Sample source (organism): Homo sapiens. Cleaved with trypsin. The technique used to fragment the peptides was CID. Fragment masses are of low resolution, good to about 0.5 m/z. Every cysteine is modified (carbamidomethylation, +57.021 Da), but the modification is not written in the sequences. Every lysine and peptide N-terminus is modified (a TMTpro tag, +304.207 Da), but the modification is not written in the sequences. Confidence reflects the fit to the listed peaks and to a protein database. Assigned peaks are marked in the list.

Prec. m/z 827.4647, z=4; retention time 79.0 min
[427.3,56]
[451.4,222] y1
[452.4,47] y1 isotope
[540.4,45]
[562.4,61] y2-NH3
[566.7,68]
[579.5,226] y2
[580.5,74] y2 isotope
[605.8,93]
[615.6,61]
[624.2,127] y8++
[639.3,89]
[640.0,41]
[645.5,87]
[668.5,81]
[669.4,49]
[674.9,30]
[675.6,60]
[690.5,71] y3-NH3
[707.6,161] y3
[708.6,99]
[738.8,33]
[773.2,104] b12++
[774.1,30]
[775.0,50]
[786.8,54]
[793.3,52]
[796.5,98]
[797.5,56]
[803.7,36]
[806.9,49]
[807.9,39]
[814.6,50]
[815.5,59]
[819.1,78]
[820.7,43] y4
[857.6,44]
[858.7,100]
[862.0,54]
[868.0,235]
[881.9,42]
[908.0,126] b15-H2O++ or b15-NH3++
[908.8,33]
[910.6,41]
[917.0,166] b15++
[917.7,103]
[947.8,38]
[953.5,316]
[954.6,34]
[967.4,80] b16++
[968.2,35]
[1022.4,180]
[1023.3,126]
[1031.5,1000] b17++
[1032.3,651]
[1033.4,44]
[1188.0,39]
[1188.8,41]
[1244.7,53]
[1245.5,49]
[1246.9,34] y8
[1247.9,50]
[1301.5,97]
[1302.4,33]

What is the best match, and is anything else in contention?
TPPTANHPVEPVTSVTQPSELLQQK
Confidence: 99%

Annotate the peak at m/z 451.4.
The peak at m/z 451.4 is the ion y1, which here means the last residue (K), charge 1+.